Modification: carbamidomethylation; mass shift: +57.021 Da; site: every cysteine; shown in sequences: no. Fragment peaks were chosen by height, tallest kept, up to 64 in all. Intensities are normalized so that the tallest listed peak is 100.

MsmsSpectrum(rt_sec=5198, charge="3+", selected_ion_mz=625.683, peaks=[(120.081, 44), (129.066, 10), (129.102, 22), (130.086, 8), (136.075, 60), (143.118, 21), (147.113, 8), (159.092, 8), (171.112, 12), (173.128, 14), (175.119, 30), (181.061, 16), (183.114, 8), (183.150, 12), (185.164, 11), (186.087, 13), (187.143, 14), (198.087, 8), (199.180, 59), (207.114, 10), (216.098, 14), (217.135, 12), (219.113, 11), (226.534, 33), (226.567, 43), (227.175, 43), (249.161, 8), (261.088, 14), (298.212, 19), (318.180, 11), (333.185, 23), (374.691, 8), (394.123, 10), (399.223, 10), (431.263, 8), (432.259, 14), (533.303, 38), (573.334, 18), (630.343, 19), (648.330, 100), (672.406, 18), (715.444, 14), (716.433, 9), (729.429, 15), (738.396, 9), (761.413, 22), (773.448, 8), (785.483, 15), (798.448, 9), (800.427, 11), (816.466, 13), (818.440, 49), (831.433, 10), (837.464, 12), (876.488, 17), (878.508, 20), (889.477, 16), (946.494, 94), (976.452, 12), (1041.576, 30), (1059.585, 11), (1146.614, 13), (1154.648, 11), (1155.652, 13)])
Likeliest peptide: LIAFVGQSIGAGIDTVSAR (confidence 0.99)
Elemental formula: C83H139N23O26
Calculated mass: 1874.0262 Da
Intensity explained: 59%
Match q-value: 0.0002
Protein match: Uncharacterized protein (Ferpe_0929, H9UBZ7)
Identified fragments: 120.081 [Imm-F] | 129.066 [internal GA] | 143.118 [internal IG-28] | 171.112 [internal IG] | 175.119 [y1] | 186.087 [internal GQ] | 198.087 [internal QS-18] | 199.180 [a2] | 216.098 [internal QS] | 219.113 [internal AF] | 227.175 [b2] | 298.212 [b3] | 318.180 [internal AFV] | 333.185 [y3] | 431.263 [internal IAFV] | 432.259 [y4] | 533.303 [y5] | 648.330 [y6] | 729.429 [b7] | 761.413 [y7] | 798.448 [b8-18] | 800.427 [y8-18] | 816.466 [b8] | 818.440 [y8] | 889.477 [y9] | 946.494 [y10] | 1041.576 [y11-18] | 1059.585 [y11] | 1146.614 [y12]

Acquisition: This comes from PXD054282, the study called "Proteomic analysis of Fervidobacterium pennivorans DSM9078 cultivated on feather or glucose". The sample derives from Fervidobacterium pennivorans DSM 9078. The sample: strain: DSM 9078; genome: CP003260. Cleavage enzyme: trypsin. Mass spectrometer: Orbitrap Exploris 480.